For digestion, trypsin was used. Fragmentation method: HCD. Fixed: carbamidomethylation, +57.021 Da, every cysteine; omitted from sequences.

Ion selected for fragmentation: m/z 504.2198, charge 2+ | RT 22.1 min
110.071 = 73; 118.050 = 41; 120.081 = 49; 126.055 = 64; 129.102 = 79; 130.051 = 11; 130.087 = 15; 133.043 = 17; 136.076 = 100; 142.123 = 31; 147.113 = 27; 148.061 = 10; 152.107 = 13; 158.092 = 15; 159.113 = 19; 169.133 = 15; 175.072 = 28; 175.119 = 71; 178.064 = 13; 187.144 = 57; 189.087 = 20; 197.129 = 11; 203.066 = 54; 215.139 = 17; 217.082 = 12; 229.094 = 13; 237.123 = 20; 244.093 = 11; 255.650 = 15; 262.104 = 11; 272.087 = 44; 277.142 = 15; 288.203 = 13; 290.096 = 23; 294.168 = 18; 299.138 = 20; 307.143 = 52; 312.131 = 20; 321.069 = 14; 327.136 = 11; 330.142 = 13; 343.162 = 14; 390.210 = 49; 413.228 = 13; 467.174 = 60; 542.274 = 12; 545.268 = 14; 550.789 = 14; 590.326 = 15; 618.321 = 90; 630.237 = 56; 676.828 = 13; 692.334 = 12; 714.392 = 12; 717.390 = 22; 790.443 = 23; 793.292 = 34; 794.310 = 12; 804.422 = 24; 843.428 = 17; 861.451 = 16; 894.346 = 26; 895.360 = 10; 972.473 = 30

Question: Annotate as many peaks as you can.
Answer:
147.113,y1
307.143,y2
467.174,y3
630.237,y4
793.292,y5
894.346,y6
215.139,b2
129.102,y1-H2O
130.087,y1-NH3
197.129,b2-H2O
187.144,a2
133.043,immonium C(cam)
136.076,immonium Y

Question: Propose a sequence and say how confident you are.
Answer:
- LTYYCCK 99%